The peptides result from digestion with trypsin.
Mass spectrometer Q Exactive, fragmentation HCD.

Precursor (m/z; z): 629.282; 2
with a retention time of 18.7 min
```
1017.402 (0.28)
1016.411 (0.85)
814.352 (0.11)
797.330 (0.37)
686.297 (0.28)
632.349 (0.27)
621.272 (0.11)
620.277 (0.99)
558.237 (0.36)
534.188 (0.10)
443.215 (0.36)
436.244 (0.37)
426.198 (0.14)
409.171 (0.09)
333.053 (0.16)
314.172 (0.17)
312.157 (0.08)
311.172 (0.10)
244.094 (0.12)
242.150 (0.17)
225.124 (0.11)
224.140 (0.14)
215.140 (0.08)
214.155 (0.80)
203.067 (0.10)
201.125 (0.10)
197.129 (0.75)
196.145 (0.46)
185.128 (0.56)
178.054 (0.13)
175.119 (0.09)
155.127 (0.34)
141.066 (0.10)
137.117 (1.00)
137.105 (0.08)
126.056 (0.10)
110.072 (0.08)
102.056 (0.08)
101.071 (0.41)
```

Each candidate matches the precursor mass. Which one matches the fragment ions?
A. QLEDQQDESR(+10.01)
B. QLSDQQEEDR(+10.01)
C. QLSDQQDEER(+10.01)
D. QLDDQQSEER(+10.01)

C, which is QLSDQQDEER(+10.01).

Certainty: 0.99
Annotation: [(620.277, "prec-H2O++"), (1016.411, "y8"), (214.155, "a2"), (185.128, "y1"), (101.071, "a1"), (797.330, "b7-H2O"), (558.237, "y4"), (443.215, "y3"), (686.297, "y5"), (314.172, "y2"), (242.150, "b2"), (426.198, "b4-H2O"), (224.140, "b2-H2O"), (244.094, "internal-DQ"), (814.352, "y6"), (225.124, "b2-NH3"), (203.067, "internal-SD"), (311.172, "b3-H2O"), (201.125, "internal-LS"), (102.056, "E immonium"), (312.157, "b3-NH3")]